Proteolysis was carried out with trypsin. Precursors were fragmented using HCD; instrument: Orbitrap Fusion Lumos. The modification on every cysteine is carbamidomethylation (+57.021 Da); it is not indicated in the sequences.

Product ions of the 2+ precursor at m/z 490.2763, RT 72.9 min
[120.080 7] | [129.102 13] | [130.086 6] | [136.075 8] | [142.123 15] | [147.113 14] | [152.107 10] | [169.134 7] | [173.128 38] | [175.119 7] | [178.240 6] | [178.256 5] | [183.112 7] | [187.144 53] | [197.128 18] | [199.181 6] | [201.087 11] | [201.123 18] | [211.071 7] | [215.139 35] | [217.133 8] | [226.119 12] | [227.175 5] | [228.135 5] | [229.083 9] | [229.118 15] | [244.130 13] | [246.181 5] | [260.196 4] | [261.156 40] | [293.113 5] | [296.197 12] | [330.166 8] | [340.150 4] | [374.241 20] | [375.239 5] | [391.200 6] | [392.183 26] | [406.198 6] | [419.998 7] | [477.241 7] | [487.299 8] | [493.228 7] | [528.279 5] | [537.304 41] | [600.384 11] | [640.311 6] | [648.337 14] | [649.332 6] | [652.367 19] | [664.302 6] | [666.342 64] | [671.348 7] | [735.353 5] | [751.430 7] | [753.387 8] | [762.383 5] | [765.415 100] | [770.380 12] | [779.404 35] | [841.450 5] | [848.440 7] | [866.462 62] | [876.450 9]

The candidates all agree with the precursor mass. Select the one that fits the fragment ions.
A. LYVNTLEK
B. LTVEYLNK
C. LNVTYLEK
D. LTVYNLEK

B

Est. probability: 99%
Fragment assignments: y1 (147.113), y2 (261.156), y3 (374.241), y4 (537.304), y5 (666.342), y6 (765.415), y7 (866.462), b2 (215.139), y1-H2O (129.102), y1-NH3 (130.086), y2-NH3 (244.130), y5-H2O (648.337), b2-H2O (197.128), b3-H2O (296.197), a2 (187.144), internal-TV-CO (173.128), internal-TV-H2O (183.112), internal-TV (201.123), internal-LN (228.135), internal-VE (229.118), internal-EY (293.113), internal-TVE (330.166), internal-YLN (391.200), internal-VEY (392.183), internal-EYL (406.198), internal-TVEY (493.228), immonium Y (136.075)